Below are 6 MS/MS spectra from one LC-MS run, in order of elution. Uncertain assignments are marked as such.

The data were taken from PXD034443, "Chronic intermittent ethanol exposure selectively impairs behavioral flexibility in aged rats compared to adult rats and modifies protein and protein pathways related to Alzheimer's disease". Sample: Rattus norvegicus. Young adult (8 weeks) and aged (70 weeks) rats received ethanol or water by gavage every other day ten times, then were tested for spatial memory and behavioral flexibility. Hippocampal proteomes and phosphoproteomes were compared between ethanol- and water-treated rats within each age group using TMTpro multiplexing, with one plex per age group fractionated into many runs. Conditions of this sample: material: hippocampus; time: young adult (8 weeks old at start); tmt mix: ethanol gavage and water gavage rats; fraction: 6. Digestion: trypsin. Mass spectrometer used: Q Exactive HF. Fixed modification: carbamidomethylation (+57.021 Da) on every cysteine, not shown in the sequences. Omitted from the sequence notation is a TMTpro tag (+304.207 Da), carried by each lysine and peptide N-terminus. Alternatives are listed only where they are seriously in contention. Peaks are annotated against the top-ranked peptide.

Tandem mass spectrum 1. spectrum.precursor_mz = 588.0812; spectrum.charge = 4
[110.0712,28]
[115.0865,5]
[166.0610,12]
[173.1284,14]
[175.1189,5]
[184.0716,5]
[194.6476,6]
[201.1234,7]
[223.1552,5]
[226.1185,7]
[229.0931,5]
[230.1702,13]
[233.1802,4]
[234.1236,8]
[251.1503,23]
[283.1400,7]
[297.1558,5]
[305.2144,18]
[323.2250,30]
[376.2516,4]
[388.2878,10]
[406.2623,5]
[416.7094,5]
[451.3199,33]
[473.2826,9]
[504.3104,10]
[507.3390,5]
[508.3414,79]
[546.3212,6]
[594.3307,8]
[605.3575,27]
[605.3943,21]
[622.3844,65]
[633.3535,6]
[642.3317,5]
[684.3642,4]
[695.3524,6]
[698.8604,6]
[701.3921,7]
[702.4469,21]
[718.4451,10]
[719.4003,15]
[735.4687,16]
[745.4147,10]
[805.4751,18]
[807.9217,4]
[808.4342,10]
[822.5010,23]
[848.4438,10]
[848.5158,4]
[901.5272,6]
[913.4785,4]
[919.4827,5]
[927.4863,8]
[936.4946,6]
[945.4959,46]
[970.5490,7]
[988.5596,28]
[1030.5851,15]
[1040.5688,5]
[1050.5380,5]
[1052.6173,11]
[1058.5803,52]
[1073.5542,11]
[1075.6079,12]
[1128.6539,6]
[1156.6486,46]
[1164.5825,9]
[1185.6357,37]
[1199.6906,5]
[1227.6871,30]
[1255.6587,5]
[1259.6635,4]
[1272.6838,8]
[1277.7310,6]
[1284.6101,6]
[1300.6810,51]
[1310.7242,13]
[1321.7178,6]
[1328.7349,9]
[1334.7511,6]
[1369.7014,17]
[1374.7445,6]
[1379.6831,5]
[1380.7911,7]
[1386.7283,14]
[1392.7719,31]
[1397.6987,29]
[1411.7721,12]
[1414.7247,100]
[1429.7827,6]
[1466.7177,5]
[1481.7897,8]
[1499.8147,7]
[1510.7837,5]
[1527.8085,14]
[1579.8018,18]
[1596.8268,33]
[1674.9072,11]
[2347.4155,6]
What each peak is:
* 451.3199 = y1 +K
* 508.3414 = y2 +G
* 622.3844 = y3 +N
* 735.4687 = y4 +L
* 822.5010 = y5 +S
* 945.4959 = b6
* 1058.5803 = b7 +I
* 1300.6810 = b9 +QN
* 1414.7247 = b10 +N
* 1527.8085 = b11 +I
* 807.9217 = b12++ +S
* 605.3575 = y3-NH3
* 718.4451 = y4-NH3
* 805.4751 = y5-NH3
* 927.4863 = b6-H2O
* 1040.5688 = b7-H2O
* 642.3317 = b9-NH3++
* 1397.6987 = b10-NH3
* 698.8604 = b10-H2O++
* 1510.7837 = b11-NH3
* 1596.8268 = b12-H2O
* 1030.5851 = a7
* 1272.6838 = a9
* 1386.7283 = a10
* 1499.8147 = a11
* 173.1284 = int(IS-CO)
* 201.1234 = int(IS)
* 229.0931 = int(NN)
* 110.0712 = imm H
* 305.2144 = cleaved tag
Proposed peptide: IHSSSEIQNNISLNGK
Match confidence: confident
Competing matches: -
Modifications: only the fixed ones
Precursor error: +0.5 ppm
Share of listed intensity explained: 51%
Organism: Rattus norvegicus

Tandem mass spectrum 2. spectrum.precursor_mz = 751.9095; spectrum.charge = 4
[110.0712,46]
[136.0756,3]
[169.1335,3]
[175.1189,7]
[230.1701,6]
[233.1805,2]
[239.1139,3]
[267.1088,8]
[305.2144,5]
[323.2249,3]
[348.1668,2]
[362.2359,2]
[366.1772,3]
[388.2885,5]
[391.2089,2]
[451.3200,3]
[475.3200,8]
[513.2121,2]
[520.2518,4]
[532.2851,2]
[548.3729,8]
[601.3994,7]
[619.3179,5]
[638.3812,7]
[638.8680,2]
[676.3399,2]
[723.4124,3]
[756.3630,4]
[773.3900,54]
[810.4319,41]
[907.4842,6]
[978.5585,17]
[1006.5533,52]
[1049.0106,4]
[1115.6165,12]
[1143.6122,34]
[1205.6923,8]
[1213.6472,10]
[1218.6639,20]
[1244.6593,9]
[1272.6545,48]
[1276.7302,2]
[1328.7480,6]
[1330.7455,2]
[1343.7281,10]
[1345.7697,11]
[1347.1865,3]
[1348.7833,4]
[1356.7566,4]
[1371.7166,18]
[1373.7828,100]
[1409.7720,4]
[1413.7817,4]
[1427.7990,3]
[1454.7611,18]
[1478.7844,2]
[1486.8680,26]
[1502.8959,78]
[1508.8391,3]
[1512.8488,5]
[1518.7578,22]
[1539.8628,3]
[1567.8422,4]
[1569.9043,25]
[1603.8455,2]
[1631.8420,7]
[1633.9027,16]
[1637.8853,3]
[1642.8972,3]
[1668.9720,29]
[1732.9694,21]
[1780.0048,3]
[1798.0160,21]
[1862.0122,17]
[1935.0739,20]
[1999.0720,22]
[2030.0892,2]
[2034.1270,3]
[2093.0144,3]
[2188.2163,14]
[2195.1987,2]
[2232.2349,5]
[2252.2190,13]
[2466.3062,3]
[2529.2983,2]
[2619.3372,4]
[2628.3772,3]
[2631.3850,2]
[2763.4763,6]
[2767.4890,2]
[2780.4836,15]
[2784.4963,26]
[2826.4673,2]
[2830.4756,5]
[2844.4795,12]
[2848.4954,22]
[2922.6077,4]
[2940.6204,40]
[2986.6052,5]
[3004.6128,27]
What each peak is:
* 175.1189 = y1 +R
* 532.2851 = y5
* 619.3179 = y6 +S
* 676.3399 = y7 +G
* 773.3900 = y8 +P
* 1205.6923 = y9 +K
* 1276.7302 = y10 +A
* 638.8680 = y10++
* 1373.7828 = y11 +P
* 1486.8680 = y12 +L
* 1633.9027 = y13 +M(+15.99)
* 1732.9694 = y14 +V
* 1862.0122 = y15 +E
* 1999.0720 = y16 +H
* 2195.1987 = y18 +PV
* 2252.2190 = y19 +G
* 362.2359 = b1 +G
* 475.3200 = b2 +L
* 638.3812 = b3 +Y
* 810.4319 = b5 +DG
* 907.4842 = b6 +P
* 1006.5533 = b7 +V
* 1143.6122 = b8 +H
* 1272.6545 = b9 +E
* 1371.7166 = b10 +V
* 1518.7578 = b11 +M(+15.99)
* 1631.8420 = b12 +L
* 2232.2349 = b15 +PAK
* 756.3630 = y8-NH3
* 1356.7566 = y11-NH3
* 1569.9043 = y13-CH4SO
* 1668.9720 = y14-CH4SO
* 1798.0160 = y15-CH4SO
* 1935.0739 = y16-CH4SO
* 2188.2163 = y19-CH4SO
* 2466.3062 = y21-CH4SO
* 1454.7611 = b11-CH4SO
* 1567.8422 = b12-CH4SO
* 978.5585 = a7
* 1115.6165 = a8
* 1244.6593 = a9
* 1343.7281 = a10
* 1603.8455 = a12
* 3004.6128 = prec
* 239.1139 = int(HE-CO)
* 267.1088 = int(HE)
* 348.1668 = int(VHE-H2O)
* 366.1772 = int(VHE)
* 391.2089 = int(GPVH)
* 513.2121 = int(HEVM(+15.99))
* 601.3994 = int(PAK)
* 110.0712 = imm H
* 136.0756 = imm Y
* 305.2144 = cleaved tag
Proposed peptide: GLYDGPVHEVM(+15.99)LPAKPGSGTQAR
Match confidence: confident
Competing matches: -
Modifications: oxidation on M11
Precursor error: -0.3 ppm
Share of listed intensity explained: 70%
Organism: Rattus norvegicus

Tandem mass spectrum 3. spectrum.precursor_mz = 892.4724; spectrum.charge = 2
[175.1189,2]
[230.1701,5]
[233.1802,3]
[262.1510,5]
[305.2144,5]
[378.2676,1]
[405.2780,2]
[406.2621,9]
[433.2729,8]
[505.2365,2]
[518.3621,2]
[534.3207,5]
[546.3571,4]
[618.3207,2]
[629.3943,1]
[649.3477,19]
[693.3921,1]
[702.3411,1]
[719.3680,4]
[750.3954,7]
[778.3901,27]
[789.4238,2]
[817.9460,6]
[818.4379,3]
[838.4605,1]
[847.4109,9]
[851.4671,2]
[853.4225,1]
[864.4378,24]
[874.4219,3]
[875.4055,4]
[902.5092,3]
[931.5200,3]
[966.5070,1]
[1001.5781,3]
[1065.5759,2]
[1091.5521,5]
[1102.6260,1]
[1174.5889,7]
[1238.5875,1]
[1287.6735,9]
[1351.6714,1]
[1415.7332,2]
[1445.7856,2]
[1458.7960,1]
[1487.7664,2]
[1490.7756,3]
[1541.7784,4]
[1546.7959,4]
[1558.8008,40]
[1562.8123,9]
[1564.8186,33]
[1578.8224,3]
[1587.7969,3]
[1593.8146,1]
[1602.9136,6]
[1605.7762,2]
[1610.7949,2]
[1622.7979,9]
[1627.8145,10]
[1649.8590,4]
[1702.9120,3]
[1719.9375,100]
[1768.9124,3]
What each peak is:
* 175.1189 = y1 +R
* 262.1510 = y2 +S
* 505.2365 = y5 +GGE
* 618.3207 = y6 +L
* 719.3680 = y7 +T
* 818.4379 = y8 +V
* 931.5200 = y9 +I
* 1091.5521 = y10 +C
* 1238.5875 = y11 +M(+15.99)
* 1351.6714 = y12 +L
* 433.2729 = b1 +Q
* 546.3571 = b2 +L
* 693.3921 = b3 +M(+15.99)
* 853.4225 = b4 +C
* 966.5070 = b5 +I
* 1065.5759 = b6 +V
* 702.3411 = y7-NH3
* 1174.5889 = y11-CH4SO
* 1287.6735 = y12-CH4SO
* 629.3943 = b3-CH4SO
* 789.4238 = b4-CH4SO
* 902.5092 = b5-CH4SO
* 1001.5781 = b6-CH4SO
* 1102.6260 = b7-CH4SO
* 1458.7960 = b11-CH4SO
* 405.2780 = a1
* 518.3621 = a2
* 305.2144 = cleaved tag
Proposed peptide: QLM(+15.99)CIVTLGGESR
Match confidence: fairly confident
Competing matches: -
Modifications: oxidation on M3
Precursor error: +0.5 ppm
Share of listed intensity explained: 18%
Organism: Rattus norvegicus

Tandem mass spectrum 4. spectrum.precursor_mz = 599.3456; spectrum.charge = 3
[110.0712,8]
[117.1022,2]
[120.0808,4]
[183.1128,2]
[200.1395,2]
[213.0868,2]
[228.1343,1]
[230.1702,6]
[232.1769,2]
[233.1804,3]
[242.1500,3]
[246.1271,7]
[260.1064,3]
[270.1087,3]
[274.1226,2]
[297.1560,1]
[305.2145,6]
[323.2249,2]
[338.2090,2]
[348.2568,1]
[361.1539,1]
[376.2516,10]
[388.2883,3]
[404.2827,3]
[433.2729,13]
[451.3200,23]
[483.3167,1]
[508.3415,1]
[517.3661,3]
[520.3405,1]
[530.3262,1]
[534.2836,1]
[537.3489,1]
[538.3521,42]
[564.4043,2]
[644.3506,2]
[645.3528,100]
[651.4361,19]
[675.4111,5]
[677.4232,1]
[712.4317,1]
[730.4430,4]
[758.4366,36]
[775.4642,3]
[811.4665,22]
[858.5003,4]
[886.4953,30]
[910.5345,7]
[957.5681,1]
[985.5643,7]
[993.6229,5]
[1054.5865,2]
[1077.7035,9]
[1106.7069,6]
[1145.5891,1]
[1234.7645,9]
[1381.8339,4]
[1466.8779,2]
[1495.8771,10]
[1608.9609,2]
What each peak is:
* 451.3200 = y1 +K
* 538.3521 = y2 +S
* 651.4361 = y3 +L
* 811.4665 = y4 +C
* 910.5345 = y5 +V
* 376.2516 = b1 +A
* 433.2729 = b2 +G
* 530.3262 = b3 +P
* 645.3528 = b4 +D
* 758.4366 = b5 +L
* 886.4953 = b6 +Q
* 985.5643 = b7 +V
* 1145.5891 = b8 +C
* 520.3405 = y2-H2O
* 348.2568 = a1
* 730.4430 = a5
* 858.5003 = a6
* 957.5681 = a7
* 200.1395 = int(QV-CO)
* 213.0868 = int(PD)
* 228.1343 = int(QV)
* 242.1500 = int(LQ)
* 246.1271 = int(CL-CO)
* 260.1064 = int(VC)
* 270.1087 = int(GPD)
* 274.1226 = int(CL)
* 361.1539 = int(CLS)
* 305.2145 = cleaved tag
Proposed peptide: AGPDLQVCLSK
Match confidence: confident
Competing matches: -
Modifications: only the fixed ones
Precursor error: -0.5 ppm
Share of listed intensity explained: 76%
Organism: Rattus norvegicus

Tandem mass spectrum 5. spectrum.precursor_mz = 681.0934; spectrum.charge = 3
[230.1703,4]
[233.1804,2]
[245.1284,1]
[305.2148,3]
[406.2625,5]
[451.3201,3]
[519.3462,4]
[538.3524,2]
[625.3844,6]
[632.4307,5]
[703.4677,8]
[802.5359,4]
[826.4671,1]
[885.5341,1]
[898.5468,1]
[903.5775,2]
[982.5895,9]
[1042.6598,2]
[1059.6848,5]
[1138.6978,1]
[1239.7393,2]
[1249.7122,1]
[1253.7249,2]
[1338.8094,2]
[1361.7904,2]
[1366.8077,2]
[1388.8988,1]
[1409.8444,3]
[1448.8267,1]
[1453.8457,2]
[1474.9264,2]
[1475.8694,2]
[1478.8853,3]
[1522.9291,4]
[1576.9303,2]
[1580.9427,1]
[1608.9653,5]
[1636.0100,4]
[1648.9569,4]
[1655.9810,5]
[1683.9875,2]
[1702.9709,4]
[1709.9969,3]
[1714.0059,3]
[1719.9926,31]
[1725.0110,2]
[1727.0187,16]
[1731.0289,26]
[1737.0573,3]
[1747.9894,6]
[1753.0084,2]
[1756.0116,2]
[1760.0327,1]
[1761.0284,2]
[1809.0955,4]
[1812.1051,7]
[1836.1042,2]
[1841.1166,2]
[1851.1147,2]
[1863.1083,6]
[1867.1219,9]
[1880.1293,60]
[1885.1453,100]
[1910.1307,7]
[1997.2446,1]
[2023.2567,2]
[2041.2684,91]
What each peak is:
* 451.3201 = y1 +K
* 538.3524 = y2 +S
* 625.3844 = y3 +S
* 885.5341 = y5 +FI
* 982.5895 = y6 +P
* 1138.6978 = y7 +R
* 1239.7393 = y8 +T
* 1338.8094 = y9 +V
* 1409.8444 = y10 +A
* 1522.9291 = y11 +L
* 1636.0100 = y12 +L
* 406.2625 = b1 +T
* 519.3462 = b2 +L
* 632.4307 = b3 +L
* 703.4677 = b4 +A
* 802.5359 = b5 +V
* 903.5775 = b6 +T
* 1059.6848 = b7 +R
* 1042.6598 = b7-NH3
* 2041.2684 = prec
* 305.2148 = cleaved tag
Proposed peptide: TLLAVTRPFISSK
Match confidence: leaning
Competing matches: TILAVTRPFISSK - doubtful

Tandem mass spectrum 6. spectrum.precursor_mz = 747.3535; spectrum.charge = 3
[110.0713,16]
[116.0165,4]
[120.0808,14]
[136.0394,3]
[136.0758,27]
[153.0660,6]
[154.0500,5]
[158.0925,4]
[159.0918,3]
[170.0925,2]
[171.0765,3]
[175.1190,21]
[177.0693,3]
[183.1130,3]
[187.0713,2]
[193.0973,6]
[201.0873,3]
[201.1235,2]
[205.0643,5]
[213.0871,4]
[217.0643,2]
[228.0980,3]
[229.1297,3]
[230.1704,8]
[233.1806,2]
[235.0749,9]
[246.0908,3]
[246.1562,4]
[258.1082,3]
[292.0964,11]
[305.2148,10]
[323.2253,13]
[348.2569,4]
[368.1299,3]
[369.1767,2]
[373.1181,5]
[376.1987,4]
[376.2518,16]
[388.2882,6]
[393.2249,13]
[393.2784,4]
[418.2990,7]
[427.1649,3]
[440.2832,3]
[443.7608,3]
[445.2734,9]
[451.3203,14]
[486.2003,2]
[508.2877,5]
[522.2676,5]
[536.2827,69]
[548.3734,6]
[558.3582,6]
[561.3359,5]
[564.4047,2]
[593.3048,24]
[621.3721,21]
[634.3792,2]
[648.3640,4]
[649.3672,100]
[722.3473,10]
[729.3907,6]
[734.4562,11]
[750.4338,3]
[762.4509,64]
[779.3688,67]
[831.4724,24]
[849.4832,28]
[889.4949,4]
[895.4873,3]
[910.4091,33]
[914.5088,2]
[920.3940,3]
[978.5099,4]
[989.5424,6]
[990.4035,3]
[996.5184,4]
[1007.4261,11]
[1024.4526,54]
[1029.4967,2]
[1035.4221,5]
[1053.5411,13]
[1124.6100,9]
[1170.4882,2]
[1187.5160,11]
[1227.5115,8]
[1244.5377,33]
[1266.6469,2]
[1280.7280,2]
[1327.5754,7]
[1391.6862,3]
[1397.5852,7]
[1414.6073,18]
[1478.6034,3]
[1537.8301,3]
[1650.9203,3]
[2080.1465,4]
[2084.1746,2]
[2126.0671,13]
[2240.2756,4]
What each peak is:
* 175.1190 = y1 +R
* 246.1562 = y2 +A
* 393.2249 = y3 +F
* 522.2676 = y4 +E
* 593.3048 = y5 +A
* 722.3473 = y6 +E
* 779.3688 = y7 +G
* 910.4091 = y8 +M
* 1024.4526 = y9 +N
* 1187.5160 = y10 +Y
* 1244.5377 = y11 +G
* 1478.6034 = y13 +SM(+15.99)
* 376.2518 = b1 +A
* 536.2827 = b2 +C
* 649.3672 = b3 +L
* 762.4509 = b4 +I
* 849.4832 = b5 +S
* 996.5184 = b6 +M(+15.99)
* 1053.5411 = b7 +G
* 158.0925 = y1-NH3
* 229.1297 = y2-NH3
* 376.1987 = y3-NH3
* 1007.4261 = y9-NH3
* 1170.4882 = y10-NH3
* 1227.5115 = y11-NH3
* 1327.5754 = y12-CH4SO
* 1414.6073 = y13-CH4SO
* 831.4724 = b5-H2O
* 978.5099 = b6-H2O
* 989.5424 = b7-CH4SO
* 1266.6469 = b9-CH4SO
* 348.2569 = a1
* 508.2877 = a2
* 621.3721 = a3
* 734.4562 = a4
* 177.0693 = int(M(+15.99)G-CO)
* 183.1130 = int(IS-H2O)
* 187.0713 = int(GE)
* 201.0873 = int(EA)
* 201.1235 = int(IS)
* 205.0643 = int(M(+15.99)G)
* 217.0643 = int(SM(+15.99)-H2O)
* 235.0749 = int(SM(+15.99))
* 246.0908 = int(NM)
* 258.1082 = int(GEA)
* 292.0964 = int(SM(+15.99)G)
* 368.1299 = int(M(+15.99)GY)
* 120.0808 = imm F
* 136.0758 = imm Y
* 305.2148 = cleaved tag
Proposed peptide: ACLISM(+15.99)GYNMGEAEFAR
Match confidence: confident
Competing matches: -
Modifications: oxidation on M6
Precursor error: -0.4 ppm
Share of listed intensity explained: 77%
Organism: Rattus norvegicus